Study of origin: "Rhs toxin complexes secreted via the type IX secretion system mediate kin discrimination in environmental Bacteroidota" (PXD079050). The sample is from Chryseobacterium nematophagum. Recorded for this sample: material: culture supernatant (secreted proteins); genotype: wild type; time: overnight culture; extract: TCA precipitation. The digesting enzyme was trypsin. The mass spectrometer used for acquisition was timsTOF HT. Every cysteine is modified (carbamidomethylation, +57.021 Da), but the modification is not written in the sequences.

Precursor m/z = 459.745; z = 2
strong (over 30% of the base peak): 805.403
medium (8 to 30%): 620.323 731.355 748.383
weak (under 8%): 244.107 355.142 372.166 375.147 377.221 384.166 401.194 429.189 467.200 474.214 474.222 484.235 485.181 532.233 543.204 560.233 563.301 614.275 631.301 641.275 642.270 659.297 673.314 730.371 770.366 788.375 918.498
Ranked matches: {"IGQGWMVK": "99%"}
Mods: none | Chemical formula: C42H67N11O10S | Calculated mass: 917.4793 Da | Cleavages seen: 6 of 7
Ions assigned: int(GW) at 244.107, int(QGW) at 372.166, int(GWM) at 375.147, y3 at 377.221, int(GQGW) at 429.189, int(GWMV) at 474.214, y4 at 563.301, y5 at 620.323, b6 at 673.314, y6-NH3 at 731.355, y6 at 748.383, y7-NH3 at 788.375, y7 at 805.403